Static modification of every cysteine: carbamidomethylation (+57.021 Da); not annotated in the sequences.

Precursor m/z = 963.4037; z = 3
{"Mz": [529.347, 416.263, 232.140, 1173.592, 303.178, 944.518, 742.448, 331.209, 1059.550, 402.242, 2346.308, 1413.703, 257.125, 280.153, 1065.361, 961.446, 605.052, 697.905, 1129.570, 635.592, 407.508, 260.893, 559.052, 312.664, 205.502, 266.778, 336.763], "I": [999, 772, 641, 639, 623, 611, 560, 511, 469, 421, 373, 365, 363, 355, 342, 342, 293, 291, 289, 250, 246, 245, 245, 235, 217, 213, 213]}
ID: YQTHDDSMSYNDEENDSDNVLLQR
Posterior probability: 90%
Close rivals: none found
Elemental formula: C117H174N34O50S
Intensity explained: 40%
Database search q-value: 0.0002
Protein: Mid2 domain-containing protein (RRG08_044793, A0AAE0ZUN5)
Protein's organism: Elysia crispata
Identified fragments:
  303.178 y2+
  416.263 y3+
  529.347 y4+
  944.518 y8+
  1059.550 y9+
  1173.592 y10+
  1065.361 b18-NH3++

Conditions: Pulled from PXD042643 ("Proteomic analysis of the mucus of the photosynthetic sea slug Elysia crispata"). Species sampled: Elysia crispata. Experimental condition: material: mucus; time: adult. Cleaved with trypsin. Spectra were acquired by HCD fragmentation; the instrument was Q Exactive.